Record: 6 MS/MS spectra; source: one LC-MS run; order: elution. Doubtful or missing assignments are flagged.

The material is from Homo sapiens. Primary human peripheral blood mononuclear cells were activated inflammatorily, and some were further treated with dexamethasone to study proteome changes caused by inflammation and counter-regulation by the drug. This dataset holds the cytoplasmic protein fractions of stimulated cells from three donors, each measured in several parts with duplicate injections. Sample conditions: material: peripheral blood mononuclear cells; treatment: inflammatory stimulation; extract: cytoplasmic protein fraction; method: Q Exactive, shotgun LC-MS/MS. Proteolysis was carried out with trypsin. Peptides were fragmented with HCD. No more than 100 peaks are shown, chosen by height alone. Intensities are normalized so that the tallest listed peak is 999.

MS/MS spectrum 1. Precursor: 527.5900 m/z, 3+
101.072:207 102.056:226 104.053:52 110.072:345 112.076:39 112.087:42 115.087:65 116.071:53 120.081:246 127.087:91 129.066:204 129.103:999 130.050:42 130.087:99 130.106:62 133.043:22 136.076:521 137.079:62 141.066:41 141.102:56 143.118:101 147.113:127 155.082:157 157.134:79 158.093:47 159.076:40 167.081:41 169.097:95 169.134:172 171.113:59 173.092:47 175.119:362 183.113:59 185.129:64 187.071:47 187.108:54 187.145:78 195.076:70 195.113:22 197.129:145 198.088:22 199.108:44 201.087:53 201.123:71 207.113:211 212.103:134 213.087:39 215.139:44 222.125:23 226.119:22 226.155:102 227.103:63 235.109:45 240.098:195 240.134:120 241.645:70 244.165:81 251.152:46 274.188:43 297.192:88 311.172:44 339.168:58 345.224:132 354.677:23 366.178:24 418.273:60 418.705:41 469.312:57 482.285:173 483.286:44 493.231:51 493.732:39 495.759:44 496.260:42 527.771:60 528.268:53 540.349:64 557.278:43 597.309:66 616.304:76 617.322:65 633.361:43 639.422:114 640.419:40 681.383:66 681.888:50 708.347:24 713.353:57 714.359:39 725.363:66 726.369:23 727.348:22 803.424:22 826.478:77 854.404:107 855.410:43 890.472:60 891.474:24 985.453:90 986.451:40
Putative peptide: [Gln->pyro-Glu]-QQVEKMEQDHAVR [confident]
Matched intensity: 30%; Backbone bonds with an ion: 11 of 12; Protein's organism: Homo sapiens; Precursor neutral mass: 1579.748 Da
Fragment matches: imm. Q = 101.07 | imm. E = 102.06 | imm. M = 104.05 | imm. H = 110.07 | imm. R-NH3 = 112.09 | y1-NH3 = 158.09 | y1 = 175.12 | a2 = 212.10 | b2 = 240.10 | y4²⁺ = 241.65 | y2 = 274.19 | a3 = 311.17 | b3 = 339.17 | y3 = 345.22 | y6-NH3²⁺ = 354.68 | y7-H2O²⁺ = 418.71 | y4 = 482.29 | y4 iso1 = 483.29 | y8²⁺ = 493.23 | y8²⁺ iso1 = 493.73 | y9²⁺ = 557.28 | y5 = 597.31 | y6-NH3 = 708.35 | y6 = 725.36 | y6 iso1 = 726.37 | b6 = 727.35 | y8 = 985.45 | y8 iso1 = 986.45

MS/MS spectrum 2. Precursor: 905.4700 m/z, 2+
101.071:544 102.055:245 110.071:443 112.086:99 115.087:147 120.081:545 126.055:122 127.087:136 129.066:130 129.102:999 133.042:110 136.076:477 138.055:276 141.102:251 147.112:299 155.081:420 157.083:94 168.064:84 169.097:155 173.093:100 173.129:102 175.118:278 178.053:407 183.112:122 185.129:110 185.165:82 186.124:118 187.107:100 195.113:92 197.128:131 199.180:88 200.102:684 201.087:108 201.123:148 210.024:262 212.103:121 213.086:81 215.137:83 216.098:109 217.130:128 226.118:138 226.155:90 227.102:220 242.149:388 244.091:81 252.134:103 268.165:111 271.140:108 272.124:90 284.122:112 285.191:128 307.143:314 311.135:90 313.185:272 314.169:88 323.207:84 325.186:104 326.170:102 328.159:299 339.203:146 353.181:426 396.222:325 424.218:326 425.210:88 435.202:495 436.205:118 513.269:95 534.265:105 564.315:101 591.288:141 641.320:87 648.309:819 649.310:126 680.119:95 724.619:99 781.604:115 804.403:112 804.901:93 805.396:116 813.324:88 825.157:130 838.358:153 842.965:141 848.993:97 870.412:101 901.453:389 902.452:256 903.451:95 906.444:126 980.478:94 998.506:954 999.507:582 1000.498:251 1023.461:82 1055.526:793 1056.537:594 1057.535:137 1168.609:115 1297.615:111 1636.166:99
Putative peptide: GAAQLAELGPPGVGGVGAC[Carbamidomethyl]K picked at isotope +1 [fairly confident]
Matched intensity: 50%; Backbone bonds with an ion: 14 of 19; Protein's organism: Homo sapiens; Precursor neutral mass: 1808.925 Da (M+1 peak)
Fragment matches: a2 = 101.07 | imm. E = 102.06 | b2 = 129.07 | y1-H2O = 129.10 | imm. C(cam) = 133.04 | y1 = 147.11 | b3 = 200.10 | int(GPP) = 252.13 | int(LGP) = 268.17 | int(AAQ) = 271.14 | y2 = 307.14 | b4-NH3 = 311.14 | int(AQL) = 313.19 | int(LAE) = 314.17 | b4 = 328.16 | b5-NH3 = 424.22 | y4 = 435.20 | y4 iso1 = 436.21 | y5 = 534.27 | y6 = 591.29 | b7 = 641.32 | y7 = 648.31 | y7 iso1 = 649.31 | y9 = 804.40 | y10 = 901.45 | y10 iso1 = 902.45 | y10 iso2 = 903.45 | y11 = 998.51 | y11 iso1 = 999.51 | y12 = 1055.53 | y12 iso1 = 1056.54 | y12 iso2 = 1057.54 | y13 = 1168.61

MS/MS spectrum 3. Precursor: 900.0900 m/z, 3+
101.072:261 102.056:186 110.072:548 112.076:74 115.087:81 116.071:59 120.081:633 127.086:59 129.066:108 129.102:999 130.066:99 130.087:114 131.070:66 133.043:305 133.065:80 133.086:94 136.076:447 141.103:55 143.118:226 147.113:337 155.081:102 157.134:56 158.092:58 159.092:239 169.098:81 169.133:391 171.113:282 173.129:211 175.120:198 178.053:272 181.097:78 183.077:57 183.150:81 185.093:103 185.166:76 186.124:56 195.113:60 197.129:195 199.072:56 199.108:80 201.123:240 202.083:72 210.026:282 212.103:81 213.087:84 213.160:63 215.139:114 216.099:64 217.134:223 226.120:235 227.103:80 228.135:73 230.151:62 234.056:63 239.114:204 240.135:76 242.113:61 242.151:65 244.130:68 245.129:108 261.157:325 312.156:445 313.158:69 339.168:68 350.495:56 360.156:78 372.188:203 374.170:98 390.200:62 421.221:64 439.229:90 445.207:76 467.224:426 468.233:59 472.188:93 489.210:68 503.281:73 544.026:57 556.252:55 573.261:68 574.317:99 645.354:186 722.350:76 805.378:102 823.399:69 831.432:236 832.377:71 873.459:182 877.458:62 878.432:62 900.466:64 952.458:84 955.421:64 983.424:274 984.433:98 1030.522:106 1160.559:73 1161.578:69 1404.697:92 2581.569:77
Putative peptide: HTEVPTGTC[Carbamidomethyl]PVDPFEAQ[Deamidated]WAALENK [leaning]; else HTEVPTGTC[Carbamidomethyl]PVDPFEAQWAALENK picked at isotope +1 [doubtful]
The extra dalton could be deamidation or an isotope peak.
Protein's organism: Homo sapiens; Precursor neutral mass: 2697.248 Da
Fragment matches for the first candidate: imm. E = 102.06 | imm. H = 110.07 | imm. F = 120.08 | y1-H2O = 129.10 | y1-NH3 = 130.09 | imm. C(cam) = 133.04 | y1 = 147.11 | imm. W = 159.09 | b2 = 239.11 | y2-NH3 = 244.13 | y2 = 261.16 | int(PVD) = 312.16 | int(PVD) iso1 = 313.16 | int(DPF) = 360.16 | y3-H2O = 372.19 | int(PFE) = 374.17 | y3 = 390.20 | a4 = 439.23 | int(PFEA) = 445.21 | b4 = 467.22 | int(C[Carbamidomethyl]PVD) = 472.19 | y4 = 503.28 | y5 = 574.32 | y6 = 645.35 | b7 = 722.35 | b8-H2O = 805.38 | b8 = 823.40 | y7 = 831.43 | b9 = 983.42 | b9 iso1 = 984.43 | y10 = 1160.56 | y12 = 1404.70

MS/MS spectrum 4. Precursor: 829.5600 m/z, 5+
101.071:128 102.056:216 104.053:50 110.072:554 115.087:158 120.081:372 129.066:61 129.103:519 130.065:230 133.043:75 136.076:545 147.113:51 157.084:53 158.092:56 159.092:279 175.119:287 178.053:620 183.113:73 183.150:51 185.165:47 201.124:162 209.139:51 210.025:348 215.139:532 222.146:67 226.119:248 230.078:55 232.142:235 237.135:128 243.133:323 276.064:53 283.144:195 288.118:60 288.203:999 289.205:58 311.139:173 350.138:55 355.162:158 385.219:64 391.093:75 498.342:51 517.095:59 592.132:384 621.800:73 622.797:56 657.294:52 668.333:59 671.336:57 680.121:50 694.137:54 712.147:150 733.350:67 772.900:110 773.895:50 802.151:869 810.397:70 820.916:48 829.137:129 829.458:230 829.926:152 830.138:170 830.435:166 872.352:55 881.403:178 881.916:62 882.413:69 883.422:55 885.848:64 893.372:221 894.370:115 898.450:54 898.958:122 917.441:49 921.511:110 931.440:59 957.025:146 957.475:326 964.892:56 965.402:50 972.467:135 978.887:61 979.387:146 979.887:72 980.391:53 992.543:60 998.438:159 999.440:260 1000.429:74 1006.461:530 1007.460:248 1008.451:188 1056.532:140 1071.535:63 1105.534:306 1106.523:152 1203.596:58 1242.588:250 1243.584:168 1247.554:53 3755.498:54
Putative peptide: IEC[Carbamidomethyl]DDKGDGSC[Carbamidomethyl]DVRYWPQ[Deamidated]EAGEYAVHVLC[Carbamidomethyl]NSEDIR [tentative]; else IEC[Carbamidomethyl]DDKGDGSC[Carbamidomethyl]DVRYWPQEAGEYAVHVLC[Carbamidomethyl]NSEDIR picked at isotope +1 [tentative]
The extra dalton could be deamidation or an isotope peak.
Protein's organism: Homo sapiens; Precursor neutral mass: 4142.764 Da
Fragment matches for the first candidate: imm. E = 102.06 | imm. H = 110.07 | imm. C(cam) = 133.04 | imm. Y = 136.08 | y1-NH3 = 158.09 | imm. W = 159.09 | y1 = 175.12 | a2 = 215.14 | int(GDG) = 230.08 | b2 = 243.13 | y2 = 288.20 | y2 iso1 = 289.21 | y3-H2O = 385.22 | int(C[Carbamidomethyl]DD) = 391.09 | y10²⁺ = 621.80 | y11²⁺ = 671.34 | y6 = 733.35 | y15²⁺ = 881.40 | b15²⁺ = 885.85 | y7 = 893.37 | y7 iso1 = 894.37 | y23³⁺ = 931.44 | y17-H2O²⁺ = 972.47 | b16²⁺ = 978.89 | y8 = 1006.46 | y8 iso1 = 1007.46 | y9 = 1105.53 | y10 = 1242.59 | y10 iso1 = 1243.58

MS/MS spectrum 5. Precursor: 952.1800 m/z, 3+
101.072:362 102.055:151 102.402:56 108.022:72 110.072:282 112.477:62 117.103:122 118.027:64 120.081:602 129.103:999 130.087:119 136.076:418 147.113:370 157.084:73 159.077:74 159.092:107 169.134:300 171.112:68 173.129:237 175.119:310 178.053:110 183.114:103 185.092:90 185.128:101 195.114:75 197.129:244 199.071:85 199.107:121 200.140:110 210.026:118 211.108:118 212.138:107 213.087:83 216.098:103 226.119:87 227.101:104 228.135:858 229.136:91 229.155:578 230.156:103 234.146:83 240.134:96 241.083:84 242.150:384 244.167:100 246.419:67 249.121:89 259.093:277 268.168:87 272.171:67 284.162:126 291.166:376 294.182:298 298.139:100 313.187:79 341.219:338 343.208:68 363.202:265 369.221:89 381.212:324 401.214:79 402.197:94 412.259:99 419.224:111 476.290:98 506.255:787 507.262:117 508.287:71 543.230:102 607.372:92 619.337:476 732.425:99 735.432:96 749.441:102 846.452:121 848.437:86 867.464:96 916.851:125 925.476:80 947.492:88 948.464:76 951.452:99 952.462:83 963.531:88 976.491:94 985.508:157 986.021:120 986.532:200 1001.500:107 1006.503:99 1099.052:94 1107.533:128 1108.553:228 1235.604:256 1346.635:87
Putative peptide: VQLATSIGNPPVSLLQQC[Carbamidomethyl]TNILSQGSK picked at isotope +1 [fairly confident]
Matched intensity: 45%; Backbone bonds with an ion: 14 of 26; Protein's organism: Homo sapiens; Precursor neutral mass: 2853.518 Da (M+1 peak)
Fragment matches: imm. Q = 101.07 | y1-H2O = 129.10 | y1-NH3 = 130.09 | y1 = 147.11 | a2 = 200.14 | b2-NH3 = 211.11 | b2 = 228.14 | b2 iso1 = 229.14 | y2 = 234.15 | int(PVS) = 284.16 | y3 = 291.17 | int(PPV) = 294.18 | int(QLA) = 313.19 | b3 = 341.22 | int(PPVS) = 381.21 | y4-H2O = 401.21 | y4-NH3 = 402.20 | b4 = 412.26 | y4 = 419.22 | y5 = 506.26 | y5 iso1 = 507.26 | y6 = 619.34 | y7 = 732.43 | y8 = 846.45 | b9-NH3 = 867.46 | b10-H2O = 963.53 | y18²⁺ = 985.51 | y10 = 1107.53 | y11 = 1235.60 | y12-NH3 = 1346.64

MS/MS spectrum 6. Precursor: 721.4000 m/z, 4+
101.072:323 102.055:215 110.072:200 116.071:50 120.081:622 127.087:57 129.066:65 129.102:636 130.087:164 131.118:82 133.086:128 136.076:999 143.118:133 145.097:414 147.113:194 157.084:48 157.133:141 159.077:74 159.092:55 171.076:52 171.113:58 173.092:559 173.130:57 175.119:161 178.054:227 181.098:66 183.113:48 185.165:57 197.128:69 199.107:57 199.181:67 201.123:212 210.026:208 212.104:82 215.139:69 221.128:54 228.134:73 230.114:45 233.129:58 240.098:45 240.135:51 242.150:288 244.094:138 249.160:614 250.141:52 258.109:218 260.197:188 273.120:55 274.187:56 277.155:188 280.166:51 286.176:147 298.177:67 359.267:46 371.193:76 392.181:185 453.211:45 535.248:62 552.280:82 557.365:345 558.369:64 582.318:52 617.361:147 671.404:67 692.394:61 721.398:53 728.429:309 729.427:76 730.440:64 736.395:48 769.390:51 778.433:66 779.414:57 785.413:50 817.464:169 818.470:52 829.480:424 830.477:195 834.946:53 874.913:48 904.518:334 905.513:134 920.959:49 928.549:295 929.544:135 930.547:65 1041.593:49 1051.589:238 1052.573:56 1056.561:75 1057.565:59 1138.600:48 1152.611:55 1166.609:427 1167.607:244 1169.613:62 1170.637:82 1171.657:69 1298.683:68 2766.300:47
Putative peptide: TALQEEIKSKVDQ[Deamidated]IQEIVTGNPTVIK [tentative]; else TALQEEIKSKVDQIQ[Deamidated]EIVTGNPTVIK [doubtful]; else TALQ[Deamidated]EEIKSKVDQIQEIVTGNPTVIK [doubtful]; else TALQEEIKSKVDQIQEIVTGNPTVIK picked at isotope +1 [doubtful]
Protein's organism: Homo sapiens; Precursor neutral mass: 2881.571 Da
Fragment matches for the first candidate: imm. Q = 101.07 | imm. E = 102.06 | y1-H2O = 129.10 | y1-NH3 = 130.09 | a2 = 145.10 | y1 = 147.11 | b2 = 173.09 | y2 = 260.20 | int(TGN) = 273.12 | int(PTV-H2O) = 280.17 | b3 = 286.18 | int(PTV) = 298.18 | y3 = 359.27 | int(LQE) = 371.19 | y5 = 557.37 | y5 iso1 = 558.37 | y6 = 671.40 | precursor⁴⁺ = 721.40 | y7 = 728.43 | y7 iso1 = 729.43 | b13²⁺ = 736.40 | b7 = 785.41 | y8 = 829.48 | y8 iso1 = 830.48 | y9 = 928.55 | y9 iso1 = 929.54 | y9 iso2 = 930.55